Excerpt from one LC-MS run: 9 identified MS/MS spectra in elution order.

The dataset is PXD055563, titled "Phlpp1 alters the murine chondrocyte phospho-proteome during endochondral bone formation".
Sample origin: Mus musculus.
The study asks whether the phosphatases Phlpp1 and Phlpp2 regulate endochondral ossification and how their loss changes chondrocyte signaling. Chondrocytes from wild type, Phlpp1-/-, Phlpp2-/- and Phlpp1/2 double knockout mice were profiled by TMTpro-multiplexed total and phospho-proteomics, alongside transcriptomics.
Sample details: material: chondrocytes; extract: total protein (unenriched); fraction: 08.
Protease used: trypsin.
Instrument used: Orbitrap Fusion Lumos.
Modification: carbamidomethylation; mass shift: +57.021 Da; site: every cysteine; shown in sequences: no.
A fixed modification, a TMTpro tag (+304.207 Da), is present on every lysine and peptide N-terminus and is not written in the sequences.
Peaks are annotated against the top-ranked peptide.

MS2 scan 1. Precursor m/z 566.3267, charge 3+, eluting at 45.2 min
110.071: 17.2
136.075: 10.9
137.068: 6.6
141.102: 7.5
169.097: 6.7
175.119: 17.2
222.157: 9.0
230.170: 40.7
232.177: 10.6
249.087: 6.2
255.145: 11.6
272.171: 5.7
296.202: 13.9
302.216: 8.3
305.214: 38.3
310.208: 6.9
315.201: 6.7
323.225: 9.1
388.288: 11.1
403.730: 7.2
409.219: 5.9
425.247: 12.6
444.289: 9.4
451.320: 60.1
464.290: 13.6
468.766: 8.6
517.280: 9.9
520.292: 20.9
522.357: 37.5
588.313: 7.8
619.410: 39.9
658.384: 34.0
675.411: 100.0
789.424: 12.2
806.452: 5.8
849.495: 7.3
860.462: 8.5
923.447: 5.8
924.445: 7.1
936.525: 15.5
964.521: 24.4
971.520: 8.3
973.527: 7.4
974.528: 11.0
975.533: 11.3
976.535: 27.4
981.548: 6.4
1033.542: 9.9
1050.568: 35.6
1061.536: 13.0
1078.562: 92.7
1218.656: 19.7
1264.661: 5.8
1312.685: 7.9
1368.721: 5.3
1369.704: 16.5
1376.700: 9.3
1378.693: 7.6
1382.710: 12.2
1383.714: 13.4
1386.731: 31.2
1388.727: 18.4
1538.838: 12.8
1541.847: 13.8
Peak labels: y(1) +K (451.320), y(2) +A (522.357), y(3) +P (619.410), y(3)++ (310.208), b(3) +RVD (675.411), b(4) +M (806.452), b(4)++ (403.730), b(6) +AS (964.521), b(7) +N (1078.562), b(8)++ +P (588.313), y(9)-H2O (1218.656), b(3)-NH3 (658.384), b(4)-NH3 (789.424), b(5)-NH3 (860.462), b(7)-NH3 (1061.536), a(6) (936.525), a(7) (1050.568), int. PA-CO (141.102), int. PA (169.097), tag ion (305.214)
Sequence: RVDMASNPAK (confident, 99%)
Chemical formula: C60[13C]14H127N17[15N]4O21S | Calculated mass: 1695.9587 Da | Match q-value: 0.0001 | Protein: Tenascin (Tnc, Q80YX1) | Taxon: Mus musculus

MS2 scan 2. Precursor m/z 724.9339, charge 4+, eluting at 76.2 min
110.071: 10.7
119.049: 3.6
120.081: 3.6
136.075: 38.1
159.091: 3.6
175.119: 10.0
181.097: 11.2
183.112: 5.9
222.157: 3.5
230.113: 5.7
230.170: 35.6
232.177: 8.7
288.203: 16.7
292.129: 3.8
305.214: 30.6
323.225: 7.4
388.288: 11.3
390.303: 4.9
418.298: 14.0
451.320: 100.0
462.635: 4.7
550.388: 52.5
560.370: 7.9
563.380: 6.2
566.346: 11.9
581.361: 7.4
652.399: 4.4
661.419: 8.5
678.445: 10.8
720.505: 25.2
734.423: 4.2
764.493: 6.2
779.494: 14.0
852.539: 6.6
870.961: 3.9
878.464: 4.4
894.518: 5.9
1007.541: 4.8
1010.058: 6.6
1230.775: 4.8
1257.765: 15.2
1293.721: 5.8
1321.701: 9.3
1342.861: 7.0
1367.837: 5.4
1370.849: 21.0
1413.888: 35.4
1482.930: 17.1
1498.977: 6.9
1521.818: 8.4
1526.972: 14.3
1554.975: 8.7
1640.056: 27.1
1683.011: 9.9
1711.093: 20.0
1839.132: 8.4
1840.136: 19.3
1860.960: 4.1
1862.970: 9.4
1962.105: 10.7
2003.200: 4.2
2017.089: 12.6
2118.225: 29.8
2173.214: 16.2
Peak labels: y(1) +K (451.320), y(2) +V (550.388), y(3) +Q (678.445), y(4) +T (779.494), y(5) +D (894.518), b(2) +KD (852.539), b(4) +KE (1413.888), b(5) +I (1526.972), b(6) +I (1640.056), b(7) +A (1711.093), b(8) +E (1840.136), b(9) +Y (2003.200), b(10) +D (2118.225), y(3)-NH3 (661.419), a(5) (1498.977), int. TQ (230.113), immonium Y (136.075), tag ion (305.214)
Sequence: KDKEIIAEYDTQVK (confident, 99%)
Chemical formula: C106[13C]28H222N22[15N]8O38 | Calculated mass: 2895.7064 Da | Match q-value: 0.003 | Protein: SLIT-ROBO Rho GTPase-activating protein 2 (Srgap2, Q91Z67) | Taxon: Mus musculus

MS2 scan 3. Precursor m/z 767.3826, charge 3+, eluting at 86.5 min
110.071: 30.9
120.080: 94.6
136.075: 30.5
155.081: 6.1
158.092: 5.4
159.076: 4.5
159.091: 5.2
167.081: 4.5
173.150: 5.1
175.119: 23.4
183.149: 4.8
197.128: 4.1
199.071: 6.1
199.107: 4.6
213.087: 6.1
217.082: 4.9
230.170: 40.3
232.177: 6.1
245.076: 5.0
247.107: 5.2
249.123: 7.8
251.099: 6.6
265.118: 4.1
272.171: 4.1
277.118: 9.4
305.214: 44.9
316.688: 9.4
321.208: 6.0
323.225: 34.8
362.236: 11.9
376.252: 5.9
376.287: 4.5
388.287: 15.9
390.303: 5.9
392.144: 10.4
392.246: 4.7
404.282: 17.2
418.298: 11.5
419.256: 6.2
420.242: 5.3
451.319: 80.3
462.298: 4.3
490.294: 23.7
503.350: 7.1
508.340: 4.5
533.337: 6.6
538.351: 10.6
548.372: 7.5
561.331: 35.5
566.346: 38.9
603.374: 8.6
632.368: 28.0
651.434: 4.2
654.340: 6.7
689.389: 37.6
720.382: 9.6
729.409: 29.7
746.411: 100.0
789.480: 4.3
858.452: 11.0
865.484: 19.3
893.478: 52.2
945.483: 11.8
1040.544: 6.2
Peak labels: y(1) +K (451.319), y(2) +D (566.346), y(3) +Y (729.409), y(4) +E (858.452), y(5) +S (945.483), b(1) +G (362.236), b(2) +Q (490.294), b(3) +A (561.331), b(4) +A (632.368), b(5) +G (689.389), b(6) +G (746.411), b(7) +F (893.478), b(8) +F (1040.544), a(2) (462.298), a(3) (533.337), a(7) (865.484), int. AS (159.076), int. SE-H2O (199.071), int. SE (217.082), int. ED (245.076), int. FE-CO (249.123), int. FE (277.118), int. FED (392.144), immonium F (120.080), immonium Y (136.075), tag ion (305.214)
Sequence: GQAAGGFFEDASEYDK (confident, 99%)
Chemical formula: C90[13C]14H152N20[15N]4O34 | Calculated mass: 2299.1254 Da | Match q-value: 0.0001 | Protein: Probable ATP-dependent RNA helicase DDX27 (Ddx27, Q921N6) | Taxon: Mus musculus

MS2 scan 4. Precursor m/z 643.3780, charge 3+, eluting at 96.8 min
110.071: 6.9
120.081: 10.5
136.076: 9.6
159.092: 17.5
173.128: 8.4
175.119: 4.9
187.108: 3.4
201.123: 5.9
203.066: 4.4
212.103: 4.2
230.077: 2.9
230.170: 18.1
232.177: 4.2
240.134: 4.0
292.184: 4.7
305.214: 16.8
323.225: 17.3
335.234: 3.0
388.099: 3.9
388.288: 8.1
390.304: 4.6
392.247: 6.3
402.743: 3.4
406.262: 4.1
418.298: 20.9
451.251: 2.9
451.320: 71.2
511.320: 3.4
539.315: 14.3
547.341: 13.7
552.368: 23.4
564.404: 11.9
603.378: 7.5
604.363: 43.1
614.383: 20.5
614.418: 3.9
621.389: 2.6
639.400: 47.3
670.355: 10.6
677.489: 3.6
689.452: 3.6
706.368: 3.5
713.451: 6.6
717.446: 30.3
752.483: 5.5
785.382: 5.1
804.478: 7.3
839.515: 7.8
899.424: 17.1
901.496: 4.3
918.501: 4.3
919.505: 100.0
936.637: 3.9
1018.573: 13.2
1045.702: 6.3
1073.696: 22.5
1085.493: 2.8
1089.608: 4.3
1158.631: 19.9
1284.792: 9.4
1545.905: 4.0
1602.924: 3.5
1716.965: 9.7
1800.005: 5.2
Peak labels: y(1) +K (451.320), y(2) +T (552.368), y(3) +S (639.400), y(4) +I (752.483), y(5) +S (839.515), b(1) +L (418.298), b(2) +E (547.341), b(3) +G (604.363), b(4) +L (717.446), b(5) +S (804.478), b(6) +D (919.505), b(7) +V (1018.573), b(8) +A (1089.608), y(3)-H2O (621.389), b(6)-H2O (901.496), b(9)-H2O (1158.631), a(1) (390.304), a(4) (689.452), int. LS-CO (173.128), int. LS (201.123), int. SD (203.066), tag ion (305.214)
Sequence: LEGLSDVASISTK (confident, 99%)
Chemical formula: C72[13C]14H148N16[15N]4O28 | Calculated mass: 1927.1123 Da | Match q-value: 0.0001 | Protein: StAR-related lipid transfer protein 4 (Stard4, Q99JV5) | Taxon: Mus musculus

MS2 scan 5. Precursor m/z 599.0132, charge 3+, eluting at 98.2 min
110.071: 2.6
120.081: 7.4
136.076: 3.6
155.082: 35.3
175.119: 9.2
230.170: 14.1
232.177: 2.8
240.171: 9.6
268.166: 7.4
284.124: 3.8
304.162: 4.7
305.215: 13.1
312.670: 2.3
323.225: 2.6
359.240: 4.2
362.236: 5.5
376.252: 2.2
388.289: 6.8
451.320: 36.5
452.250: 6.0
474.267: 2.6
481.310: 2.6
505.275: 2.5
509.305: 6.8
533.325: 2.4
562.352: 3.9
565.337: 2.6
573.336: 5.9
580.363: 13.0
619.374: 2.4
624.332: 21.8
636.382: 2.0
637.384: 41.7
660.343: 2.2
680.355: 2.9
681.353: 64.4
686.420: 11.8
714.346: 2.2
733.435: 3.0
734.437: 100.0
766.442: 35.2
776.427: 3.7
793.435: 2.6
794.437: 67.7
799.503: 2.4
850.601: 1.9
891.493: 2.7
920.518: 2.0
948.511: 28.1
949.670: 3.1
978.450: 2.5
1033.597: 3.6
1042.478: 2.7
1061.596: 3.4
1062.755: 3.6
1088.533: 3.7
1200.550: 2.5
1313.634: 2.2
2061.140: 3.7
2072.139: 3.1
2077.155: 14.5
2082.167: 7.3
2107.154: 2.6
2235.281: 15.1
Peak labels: y(1) +K (451.320), y(2) +E (580.363), y(3) +G (637.384), y(4) +P (734.437), b(1) +G (362.236), b(2) +F (509.305), b(3) +D (624.332), b(4) +G (681.353), b(5) +L (794.437), b(6) +P (891.493), b(7) +G (948.511), b(8) +L (1061.596), y(2)-H2O (562.352), y(3)-H2O (619.374), b(5)-H2O (776.427), a(2) (481.310), a(5) (766.442), a(7) (920.518), a(8) (1033.597), int. PG (155.082), int. GLP (268.166), int. PGE (284.124), immonium F (120.081), tag ion (305.215)
Sequence: GFDGLPGLPGEK (confident, 99%)
Chemical formula: C70[13C]14H133N15[15N]4O23 | Calculated mass: 1794.0173 Da | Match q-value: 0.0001

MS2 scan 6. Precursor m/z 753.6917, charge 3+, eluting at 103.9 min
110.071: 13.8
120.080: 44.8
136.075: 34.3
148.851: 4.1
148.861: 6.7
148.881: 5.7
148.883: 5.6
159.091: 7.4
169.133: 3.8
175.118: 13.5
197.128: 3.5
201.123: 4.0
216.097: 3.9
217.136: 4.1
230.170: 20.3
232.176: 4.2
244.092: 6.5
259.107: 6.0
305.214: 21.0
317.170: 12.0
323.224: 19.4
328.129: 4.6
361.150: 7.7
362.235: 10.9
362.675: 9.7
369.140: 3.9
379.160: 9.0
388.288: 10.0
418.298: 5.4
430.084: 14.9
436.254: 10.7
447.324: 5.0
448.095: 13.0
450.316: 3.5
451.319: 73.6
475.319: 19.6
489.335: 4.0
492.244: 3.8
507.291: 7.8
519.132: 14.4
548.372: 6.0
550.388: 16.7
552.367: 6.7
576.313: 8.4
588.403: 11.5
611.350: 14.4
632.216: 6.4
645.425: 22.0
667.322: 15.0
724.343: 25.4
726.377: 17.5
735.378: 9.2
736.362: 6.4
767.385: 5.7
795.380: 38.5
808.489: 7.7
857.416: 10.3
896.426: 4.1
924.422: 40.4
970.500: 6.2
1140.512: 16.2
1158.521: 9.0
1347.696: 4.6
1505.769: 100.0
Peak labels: y(1) +K (451.319), y(2) +C (611.350), y(3) +D (726.377), y(4) +M (857.416), y(5) +L (970.500), b(1) +M (436.254), b(2) +A (507.291), b(3) +C (667.322), b(4) +G (724.343), b(5) +A (795.380), b(6) +E (924.422), b(8) +FS (1158.521), b(8)-H2O (1140.512), a(5) (767.385), a(6) (896.426), immonium F (120.080), tag ion (305.214)
Sequence: MACGAEFSMLMDCK (confident, 99%)
Chemical formula: C82[13C]14H157N19[15N]4O28S5 | Calculated mass: 2258.0523 Da | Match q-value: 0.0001 | Protein: Protein RCC2 (Rcc2, Q8BK67) | Taxon: Mus musculus

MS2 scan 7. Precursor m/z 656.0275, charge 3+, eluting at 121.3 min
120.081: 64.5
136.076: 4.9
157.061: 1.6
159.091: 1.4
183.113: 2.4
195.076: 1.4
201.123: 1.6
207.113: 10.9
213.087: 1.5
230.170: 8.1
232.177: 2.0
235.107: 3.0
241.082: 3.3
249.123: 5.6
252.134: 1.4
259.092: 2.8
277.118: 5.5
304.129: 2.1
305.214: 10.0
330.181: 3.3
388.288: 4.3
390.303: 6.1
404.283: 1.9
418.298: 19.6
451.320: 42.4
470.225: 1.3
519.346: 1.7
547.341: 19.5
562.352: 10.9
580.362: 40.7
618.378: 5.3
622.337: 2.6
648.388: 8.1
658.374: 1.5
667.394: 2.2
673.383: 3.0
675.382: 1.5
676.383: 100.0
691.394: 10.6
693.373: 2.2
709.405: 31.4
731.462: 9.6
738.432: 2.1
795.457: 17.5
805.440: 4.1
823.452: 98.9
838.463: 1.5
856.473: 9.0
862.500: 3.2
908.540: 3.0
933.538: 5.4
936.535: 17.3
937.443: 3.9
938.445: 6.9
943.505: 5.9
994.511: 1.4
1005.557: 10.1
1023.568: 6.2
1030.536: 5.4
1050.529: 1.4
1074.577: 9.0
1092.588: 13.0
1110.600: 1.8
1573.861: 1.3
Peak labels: y(1) +K (451.320), y(2) +E (580.362), y(3) +E (709.405), y(4) +F (856.473), y(5) +S (943.505), y(6) +S (1030.536), b(1) +I (418.298), b(2) +E (547.341), b(3) +E (676.383), b(4) +F (823.452), b(5) +L (936.535), b(6) +S (1023.568), b(7) +S (1110.600), y(2)-H2O (562.352), y(3)-H2O (691.394), y(4)-H2O (838.463), b(3)-H2O (658.374), b(4)-H2O (805.440), b(6)-H2O (1005.557), b(7)-H2O (1092.588), a(1) (390.303), a(2) (519.346), a(3) (648.388), a(4) (795.457), a(5) (908.540), int. LS-H2O (183.113), int. LS (201.123), int. SF-CO (207.113), int. SF (235.107), int. EE-H2O (241.082), int. EF-CO (249.123), int. EE (259.092), int. EF (277.118), immonium F (120.081), tag ion (305.214)
Sequence: IEEFLSSFEEK (confident, 99%)
Chemical formula: C78[13C]14H142N14[15N]4O28 | Calculated mass: 1965.0592 Da | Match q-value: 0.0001 | Protein: Nardilysin (Nrdc, Q8BHG1) | Taxon: Mus musculus

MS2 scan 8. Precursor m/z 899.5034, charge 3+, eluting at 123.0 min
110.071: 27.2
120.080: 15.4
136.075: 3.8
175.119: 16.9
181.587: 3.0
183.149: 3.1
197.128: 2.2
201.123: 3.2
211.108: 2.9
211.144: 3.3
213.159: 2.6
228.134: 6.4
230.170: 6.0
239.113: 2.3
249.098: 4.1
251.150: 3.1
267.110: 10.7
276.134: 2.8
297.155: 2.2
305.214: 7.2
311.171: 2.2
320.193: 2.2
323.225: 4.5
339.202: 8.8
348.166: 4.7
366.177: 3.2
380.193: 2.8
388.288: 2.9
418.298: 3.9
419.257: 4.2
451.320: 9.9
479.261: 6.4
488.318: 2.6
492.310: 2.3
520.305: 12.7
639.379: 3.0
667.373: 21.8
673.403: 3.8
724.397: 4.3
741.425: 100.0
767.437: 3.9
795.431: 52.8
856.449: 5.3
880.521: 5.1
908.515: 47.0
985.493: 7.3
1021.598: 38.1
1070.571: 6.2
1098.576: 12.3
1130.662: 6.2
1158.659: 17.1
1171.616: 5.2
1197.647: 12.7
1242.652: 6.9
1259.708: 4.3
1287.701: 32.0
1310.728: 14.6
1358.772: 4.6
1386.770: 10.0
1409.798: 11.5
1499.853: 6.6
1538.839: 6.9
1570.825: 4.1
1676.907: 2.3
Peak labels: y(1) +R (175.119), y(6) (741.425), y(7) +D (856.449), y(8) +E (985.493), y(9) +I (1098.576), y(10) +V (1197.647), y(11) +L (1310.728), y(12) +V (1409.798), y(13) +E (1538.839), b(1) +N (419.257), b(2) +T (520.305), b(3) +F (667.373), b(4) +Q (795.431), b(5) +L (908.515), b(6) +L (1021.598), b(7) +H (1158.659), b(8) +E (1287.701), b(9) +V (1386.770), b(10) +L (1499.853), y(6)-NH3 (724.397), a(2) (492.310), a(3) (639.379), a(4) (767.437), a(5) (880.521), a(7) (1130.662), a(8) (1259.708), a(9) (1358.772), int. PI-CO (183.149), int. PI (211.144), int. VL (213.159), int. QV (228.134), int. HE-CO (239.113), int. HE-H2O (249.098), int. LH (251.150), int. HE (267.110), int. FQ (276.134), int. PIQ (339.202), int. HEV-H2O (348.166), int. HEV (366.177), int. LHE (380.193), int. LHEV (479.261), immonium H (110.071), immonium F (120.080), tag ion (305.214)
Sequence: NTFQLLHEVLVIEDPIQVER (confident, 99%)
Chemical formula: C116[13C]7H199N29[15N]2O36 | Calculated mass: 2695.4870 Da | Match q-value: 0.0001 | Protein: Ubiquitin carboxyl-terminal hydrolase 24 (Usp24, B1AY13) | Taxon: Mus musculus

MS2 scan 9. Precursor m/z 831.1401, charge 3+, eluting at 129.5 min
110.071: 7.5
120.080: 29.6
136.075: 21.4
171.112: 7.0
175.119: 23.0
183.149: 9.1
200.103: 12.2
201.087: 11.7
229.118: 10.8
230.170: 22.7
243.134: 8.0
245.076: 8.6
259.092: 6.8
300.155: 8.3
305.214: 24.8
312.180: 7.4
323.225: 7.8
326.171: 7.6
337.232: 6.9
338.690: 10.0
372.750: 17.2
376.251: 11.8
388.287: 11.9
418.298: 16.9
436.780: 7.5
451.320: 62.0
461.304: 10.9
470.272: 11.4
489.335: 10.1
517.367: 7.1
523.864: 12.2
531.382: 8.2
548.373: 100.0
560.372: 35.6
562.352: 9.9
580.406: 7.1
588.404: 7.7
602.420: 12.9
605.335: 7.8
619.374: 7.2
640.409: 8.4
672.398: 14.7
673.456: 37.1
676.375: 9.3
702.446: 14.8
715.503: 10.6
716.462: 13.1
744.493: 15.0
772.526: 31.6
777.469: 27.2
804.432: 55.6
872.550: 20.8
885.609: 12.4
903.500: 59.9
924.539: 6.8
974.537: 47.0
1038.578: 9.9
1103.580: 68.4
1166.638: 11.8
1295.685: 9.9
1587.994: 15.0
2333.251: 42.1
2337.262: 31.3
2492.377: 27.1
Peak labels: y(1) +K (451.320), y(2) +P (548.373), b(2) +WN (605.335), b(3) +A (676.375), b(4) +Q (804.432), b(5) +V (903.500), b(6) +A (974.537), b(7) +E (1103.580), y(4)-H2O (744.493), y(4)-H2O++ (372.750), int. VAE (300.155), tag ion (305.214)
Sequence: WNAQVAEIAEELATLPK (confident, 99%)
Chemical formula: C101[13C]14H185N23[15N]4O33 | Calculated mass: 2490.3979 Da | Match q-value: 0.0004 | Protein: Cytoplasmic dynein 2 heavy chain 1 (Dync2h1, Q45VK7) | Taxon: Mus musculus